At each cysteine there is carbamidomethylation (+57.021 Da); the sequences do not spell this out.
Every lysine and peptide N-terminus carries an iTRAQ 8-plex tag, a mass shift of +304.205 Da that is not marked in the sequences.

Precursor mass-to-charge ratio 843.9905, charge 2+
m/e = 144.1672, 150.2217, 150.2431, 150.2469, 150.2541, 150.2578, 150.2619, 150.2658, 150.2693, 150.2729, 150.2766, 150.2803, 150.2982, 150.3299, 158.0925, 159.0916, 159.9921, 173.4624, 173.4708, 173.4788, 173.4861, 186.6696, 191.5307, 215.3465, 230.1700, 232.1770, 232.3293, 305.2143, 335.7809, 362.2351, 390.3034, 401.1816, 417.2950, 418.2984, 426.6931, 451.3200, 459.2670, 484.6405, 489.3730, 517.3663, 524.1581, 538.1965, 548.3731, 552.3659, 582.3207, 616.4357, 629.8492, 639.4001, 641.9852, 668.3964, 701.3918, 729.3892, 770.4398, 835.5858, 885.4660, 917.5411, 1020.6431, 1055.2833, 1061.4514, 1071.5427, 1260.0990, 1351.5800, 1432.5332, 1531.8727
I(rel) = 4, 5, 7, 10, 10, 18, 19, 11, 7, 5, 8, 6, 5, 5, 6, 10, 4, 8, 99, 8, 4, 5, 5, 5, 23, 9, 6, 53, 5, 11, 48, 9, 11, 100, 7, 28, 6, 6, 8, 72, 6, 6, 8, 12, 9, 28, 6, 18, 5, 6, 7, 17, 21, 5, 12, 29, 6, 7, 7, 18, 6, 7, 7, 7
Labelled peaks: {"b_1": 418.2984, "b_2": 517.3663, "cleaved tag": 305.2143, "a_1": 390.3034, "b_5": 917.5411, "y_1": 451.3200, "b_3": 616.4357, "y_4": 770.4398, "y_6": 1071.5427, "y_3": 639.4001, "y_2": 552.3659, "y_5": 885.4660, "W immonium": 159.0916, "internal VWD": 401.1816, "a_2": 489.3730}
Potential peptides:
1. IVVWDMSTK, 99%
PTMs: only the fixed ones; Elemental formula: C63[13C]14H127N17[15N]2O20S; Calculated mass: 1685.9636 Da; Backbone bonds with an ion: 8 of 8; Protein: Protein MAK11 (MAK11, P20484); Measured neutral mass: 1685.966 Da; Order taken from the database: none

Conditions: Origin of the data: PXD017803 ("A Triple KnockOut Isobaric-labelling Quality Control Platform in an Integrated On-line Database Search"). Sample source (organism): Saccharomyces cerevisiae. The sample was digested using trypsin. Frag. method: HCD.